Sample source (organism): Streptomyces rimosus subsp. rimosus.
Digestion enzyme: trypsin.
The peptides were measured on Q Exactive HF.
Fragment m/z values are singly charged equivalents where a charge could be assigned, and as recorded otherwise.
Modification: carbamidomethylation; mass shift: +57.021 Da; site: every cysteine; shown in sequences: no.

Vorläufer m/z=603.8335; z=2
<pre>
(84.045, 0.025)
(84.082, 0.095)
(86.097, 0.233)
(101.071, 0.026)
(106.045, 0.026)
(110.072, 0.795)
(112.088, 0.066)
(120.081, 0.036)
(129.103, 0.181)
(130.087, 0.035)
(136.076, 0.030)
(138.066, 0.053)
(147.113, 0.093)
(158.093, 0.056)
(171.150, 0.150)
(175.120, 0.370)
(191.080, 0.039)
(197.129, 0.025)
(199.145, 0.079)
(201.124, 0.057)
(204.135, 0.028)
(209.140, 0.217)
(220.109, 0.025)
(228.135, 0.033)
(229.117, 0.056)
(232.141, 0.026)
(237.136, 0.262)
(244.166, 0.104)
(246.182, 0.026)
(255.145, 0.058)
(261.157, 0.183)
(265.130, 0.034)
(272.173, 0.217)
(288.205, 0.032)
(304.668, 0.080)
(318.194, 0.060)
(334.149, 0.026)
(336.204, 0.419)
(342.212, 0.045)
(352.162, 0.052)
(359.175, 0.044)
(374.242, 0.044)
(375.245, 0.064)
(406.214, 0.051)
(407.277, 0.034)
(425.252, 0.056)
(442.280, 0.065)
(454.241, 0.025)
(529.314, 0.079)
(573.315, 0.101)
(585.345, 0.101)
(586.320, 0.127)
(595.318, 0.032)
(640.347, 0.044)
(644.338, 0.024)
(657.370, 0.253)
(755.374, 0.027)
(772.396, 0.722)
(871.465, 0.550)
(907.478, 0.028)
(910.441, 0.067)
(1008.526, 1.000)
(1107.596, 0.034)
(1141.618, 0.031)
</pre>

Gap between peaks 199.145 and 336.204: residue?
The interval measures 137.059 and matches histidine (H), residue mass 137.059.

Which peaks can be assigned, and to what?
84.05  Q-NH3 immonium
86.10  L/I immonium
101.07  Q immonium
110.07  H immonium
112.09  R-NH3 immonium
158.09  y1-NH3+
171.15  a2+
175.12  y1+
199.15  b2+
209.14  VH-CO internal
232.14  y2+
237.14  VH internal
318.19  b3-H2O+
336.20  b3+
352.16  HVD internal
425.25  y4-NH3+
442.28  y4+
529.31  y5+
595.32  parent-NH3++
640.35  y6-NH3+
657.37  y6+
755.37  y7-NH3+
772.40  y7+
871.47  y8+
1008.53  y9+
1107.60  y10+

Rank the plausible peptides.
1) VVHVDQSPIGR [0.99]

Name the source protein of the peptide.
UvrABC system protein A (uvrA4, A0ABY3Z8P0), residues 749 to 759.